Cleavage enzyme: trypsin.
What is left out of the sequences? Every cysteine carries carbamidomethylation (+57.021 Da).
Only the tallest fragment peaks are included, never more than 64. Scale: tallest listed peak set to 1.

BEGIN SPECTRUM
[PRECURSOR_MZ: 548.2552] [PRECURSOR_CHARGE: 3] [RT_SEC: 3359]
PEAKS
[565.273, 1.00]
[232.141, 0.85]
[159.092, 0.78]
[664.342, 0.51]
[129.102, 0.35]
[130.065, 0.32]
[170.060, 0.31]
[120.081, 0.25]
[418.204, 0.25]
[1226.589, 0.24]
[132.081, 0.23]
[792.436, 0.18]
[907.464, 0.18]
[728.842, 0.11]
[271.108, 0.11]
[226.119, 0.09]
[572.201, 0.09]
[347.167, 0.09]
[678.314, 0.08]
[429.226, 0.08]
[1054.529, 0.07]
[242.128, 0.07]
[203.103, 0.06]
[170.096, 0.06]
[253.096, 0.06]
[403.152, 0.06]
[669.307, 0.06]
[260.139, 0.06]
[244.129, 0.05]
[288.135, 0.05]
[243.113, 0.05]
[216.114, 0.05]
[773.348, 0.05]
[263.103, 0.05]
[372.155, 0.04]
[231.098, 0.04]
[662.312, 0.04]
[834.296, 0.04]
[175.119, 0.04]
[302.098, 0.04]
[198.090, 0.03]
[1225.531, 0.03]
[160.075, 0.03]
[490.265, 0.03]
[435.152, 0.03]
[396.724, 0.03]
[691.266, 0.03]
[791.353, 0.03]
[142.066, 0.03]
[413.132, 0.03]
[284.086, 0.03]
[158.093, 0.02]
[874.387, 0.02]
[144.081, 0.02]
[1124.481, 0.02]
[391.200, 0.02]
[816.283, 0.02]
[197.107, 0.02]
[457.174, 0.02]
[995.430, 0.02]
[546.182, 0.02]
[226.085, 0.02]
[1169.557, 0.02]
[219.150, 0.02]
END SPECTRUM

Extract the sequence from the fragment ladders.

From precursor m/z 548.2552 and charge 3+, the neutral mass comes to 1641.744 Da.

y series | from C-terminus | start H2O + H+ (19.018):
y1 175.119: +156.101 = R
y2 232.141: +57.022 = G
y3 347.167: +115.026 = D
y4 418.204: +71.037 = A
y5 565.273: +147.069 = F
y6 664.342: +99.069 = V
y7 792.436: +128.094 = K
y8 907.464: +115.028 = D
y9 1054.529: +147.065 = F
y10 1169.557: +115.028 = D
y11 1226.589: +57.032 = G
Mass difference, last y ion to MH+: 416.16 = an open gap

What the steps support is <gap 416.16>GDFDKVFADGR; they leave the rest open.

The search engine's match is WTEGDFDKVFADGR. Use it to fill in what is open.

416.16 = WTE (calculated 416.170)
Calculated mass 1641.742 Da; observed 1641.744 Da.

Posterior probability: 0.99
Peak labels:
y5	565.27
y2	232.14
W immonium	159.09
y6	664.34
F immonium	120.08
y4	418.20
y11	1226.59
y7	792.44
y8	907.46
y13^2	728.84
y3	347.17
y12^2	678.31
y9	1054.53
internal TE-CO	203.10
y12-H2O^2	669.31
a2	260.14
internal DK	244.13
b2	288.14
internal DF	263.10
internal TE	231.10
y1	175.12
internal EGD	302.10
internal FDKV	490.27
internal GDFD	435.15
y7^2	396.72
internal EGD-H2O	284.09
y1-NH3	158.09
internal FDK	391.20
y10	1169.56